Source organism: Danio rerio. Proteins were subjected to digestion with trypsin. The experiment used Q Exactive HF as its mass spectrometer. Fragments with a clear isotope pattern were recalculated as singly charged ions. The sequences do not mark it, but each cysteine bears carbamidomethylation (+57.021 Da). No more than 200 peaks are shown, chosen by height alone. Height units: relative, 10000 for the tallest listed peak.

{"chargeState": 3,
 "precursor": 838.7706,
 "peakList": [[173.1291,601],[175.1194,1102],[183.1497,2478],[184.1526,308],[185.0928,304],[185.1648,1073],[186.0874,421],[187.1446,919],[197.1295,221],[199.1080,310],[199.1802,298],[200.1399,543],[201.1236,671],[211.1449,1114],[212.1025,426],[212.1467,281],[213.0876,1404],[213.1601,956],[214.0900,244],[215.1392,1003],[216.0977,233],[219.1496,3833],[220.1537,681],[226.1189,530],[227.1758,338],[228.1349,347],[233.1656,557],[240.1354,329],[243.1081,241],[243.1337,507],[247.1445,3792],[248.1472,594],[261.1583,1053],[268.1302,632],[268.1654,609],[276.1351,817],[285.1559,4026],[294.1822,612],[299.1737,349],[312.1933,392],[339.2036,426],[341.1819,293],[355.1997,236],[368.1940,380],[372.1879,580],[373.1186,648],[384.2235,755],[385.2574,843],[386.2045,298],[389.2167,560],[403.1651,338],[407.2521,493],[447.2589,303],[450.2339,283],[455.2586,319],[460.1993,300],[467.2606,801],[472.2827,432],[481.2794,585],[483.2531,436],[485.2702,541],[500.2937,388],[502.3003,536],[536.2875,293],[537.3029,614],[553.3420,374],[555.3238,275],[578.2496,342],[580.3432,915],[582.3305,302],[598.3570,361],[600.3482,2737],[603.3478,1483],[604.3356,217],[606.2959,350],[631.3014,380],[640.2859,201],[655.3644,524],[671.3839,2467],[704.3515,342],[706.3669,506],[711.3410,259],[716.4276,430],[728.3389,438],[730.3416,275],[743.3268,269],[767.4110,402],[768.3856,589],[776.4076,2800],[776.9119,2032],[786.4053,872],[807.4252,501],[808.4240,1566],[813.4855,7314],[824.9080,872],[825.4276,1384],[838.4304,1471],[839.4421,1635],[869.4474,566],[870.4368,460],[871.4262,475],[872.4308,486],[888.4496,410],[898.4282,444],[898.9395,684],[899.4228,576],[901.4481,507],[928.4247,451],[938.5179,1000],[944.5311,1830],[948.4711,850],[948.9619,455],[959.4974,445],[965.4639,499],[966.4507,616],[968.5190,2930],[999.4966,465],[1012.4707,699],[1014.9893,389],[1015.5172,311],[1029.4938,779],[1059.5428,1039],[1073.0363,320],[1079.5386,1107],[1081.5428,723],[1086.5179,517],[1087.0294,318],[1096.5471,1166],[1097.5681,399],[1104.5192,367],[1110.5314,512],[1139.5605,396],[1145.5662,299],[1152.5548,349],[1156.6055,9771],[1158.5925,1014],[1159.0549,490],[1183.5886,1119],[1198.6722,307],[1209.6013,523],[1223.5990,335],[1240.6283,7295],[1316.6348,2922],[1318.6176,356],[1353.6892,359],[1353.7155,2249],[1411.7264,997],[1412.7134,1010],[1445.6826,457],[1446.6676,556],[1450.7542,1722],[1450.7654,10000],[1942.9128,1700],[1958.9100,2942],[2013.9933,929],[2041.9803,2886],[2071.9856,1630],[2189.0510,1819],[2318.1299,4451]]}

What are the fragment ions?
261.1583 = y2, 389.2167 = y3, 502.3003 = y4, 603.3478 = y5, 716.4276 = y6, 813.4855 = y7, 407.2521 = y7^2, 944.5311 = y8, 1059.5428 = y9, 1156.6055 = y10, 1316.6348 = y11, 1445.6826 = y12, 1015.5172 = y18^2, 285.1559 = b3, 384.2235 = b4, 485.2702 = b5, 598.3570 = b6, 655.3644 = b7, 1198.6722 = b12, 372.1879 = y3-NH3, 1139.5605 = y10-NH3, 268.1302 = b3-NH3, 467.2606 = b5-H2O, 580.3432 = b6-H2O, 938.5179 = b10-H2O, 294.1822 = int(PLT-H2O), 312.1933 = int(PLT), 373.1186 = int(CPD), 403.1651 = int(LEC)

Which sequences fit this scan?
NGLVTIGSTLLECPDMPLTLQNK, 0.99

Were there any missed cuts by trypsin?
There are none.

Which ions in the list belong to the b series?
b3, b4, b5, b6, b7 and b12.

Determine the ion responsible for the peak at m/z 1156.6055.
The peak at m/z 1156.6055 comes from y10, that is, the last 10 residues (PDMPLTLQNK), charge 1+.